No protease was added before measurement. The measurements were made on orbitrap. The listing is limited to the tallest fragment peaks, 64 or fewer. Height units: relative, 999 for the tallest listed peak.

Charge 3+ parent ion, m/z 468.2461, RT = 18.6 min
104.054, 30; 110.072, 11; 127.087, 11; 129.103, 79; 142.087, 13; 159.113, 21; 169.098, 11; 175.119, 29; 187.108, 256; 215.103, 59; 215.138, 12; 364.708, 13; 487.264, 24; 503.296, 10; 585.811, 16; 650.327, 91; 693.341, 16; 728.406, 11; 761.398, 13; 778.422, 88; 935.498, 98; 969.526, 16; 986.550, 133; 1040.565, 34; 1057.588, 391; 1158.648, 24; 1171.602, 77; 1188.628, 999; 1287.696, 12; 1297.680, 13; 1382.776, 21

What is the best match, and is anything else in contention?
DVMASQKRPSQR, 0.99

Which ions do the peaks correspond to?
104.054: imm. M; 175.119: y1; 187.108: a2; 215.103: b2; 487.264: y4; 585.811: y10-18^2; 969.526: y8-17; 986.550: y8; 1040.565: y9-17; 1057.588: y9; 1171.602: y10-17; 1188.628: y10; 1287.696: y11

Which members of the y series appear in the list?
y1, y4, y8, y9, y10 and y11.